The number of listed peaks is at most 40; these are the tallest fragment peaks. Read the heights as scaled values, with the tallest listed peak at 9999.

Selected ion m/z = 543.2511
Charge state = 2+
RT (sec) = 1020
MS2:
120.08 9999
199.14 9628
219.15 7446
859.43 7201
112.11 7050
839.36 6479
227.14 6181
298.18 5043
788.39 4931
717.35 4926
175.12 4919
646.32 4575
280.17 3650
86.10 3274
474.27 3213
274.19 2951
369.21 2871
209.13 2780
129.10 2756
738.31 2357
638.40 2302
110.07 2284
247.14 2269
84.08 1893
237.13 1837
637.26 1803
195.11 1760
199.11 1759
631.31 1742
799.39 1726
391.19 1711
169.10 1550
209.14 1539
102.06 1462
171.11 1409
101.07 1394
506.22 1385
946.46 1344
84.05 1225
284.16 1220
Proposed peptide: VFTTMDSER
Chance of being right: 99%
Formula: C45H72N12O17S
Precursor error: +1.6 ppm
Share of listed intensity explained: 30%
Precursor neutral mass: 1084.488 Da
Peak assignments: 84.05 is imm E-H2O; 102.06 is imm E; 120.08 is imm F; 175.12 is y1; 219.15 is a2; 247.14 is b2; 391.19 is y3; 506.22 is y4; 637.26 is y5; 738.31 is y6; 839.36 is y7

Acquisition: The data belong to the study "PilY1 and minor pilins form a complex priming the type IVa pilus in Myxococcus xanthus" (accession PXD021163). Species of origin: Myxococcus xanthus DK 1622. The sample: strain: DK1622 derivative. The proteins underwent trypsin digestion. Mass spectrometer used: Q Exactive.